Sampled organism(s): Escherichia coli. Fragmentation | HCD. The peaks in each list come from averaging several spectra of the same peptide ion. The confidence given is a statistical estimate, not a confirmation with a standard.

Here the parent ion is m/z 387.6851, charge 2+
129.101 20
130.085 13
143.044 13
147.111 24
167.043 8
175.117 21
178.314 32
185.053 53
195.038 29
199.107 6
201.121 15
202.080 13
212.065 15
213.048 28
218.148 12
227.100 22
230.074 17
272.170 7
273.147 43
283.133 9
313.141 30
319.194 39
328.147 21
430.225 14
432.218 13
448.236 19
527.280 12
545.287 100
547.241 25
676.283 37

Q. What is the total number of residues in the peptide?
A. 7 residues.

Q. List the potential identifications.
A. DNPETAK
Conf.: firm

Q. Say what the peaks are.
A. 129.101: y1-H2O, 130.085: y1-NH3, 147.111: y1, 199.107: int PE-CO, 201.121: y2-NH3, 202.080: a2, 212.065: b2-H2O, 213.048: b2-NH3, 218.148: y2, 227.100: int PE, 230.074: b2, 273.147: y5++, 319.194: y3, 328.147: int PET, 430.225: y4-H2O, 448.236: y4, 527.280: y5-H2O, 545.287: y5

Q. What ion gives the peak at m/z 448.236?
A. m/z 448.236 is assigned as y4, that is, the last 4 residues (ETAK), charge 1+.

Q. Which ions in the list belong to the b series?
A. b2.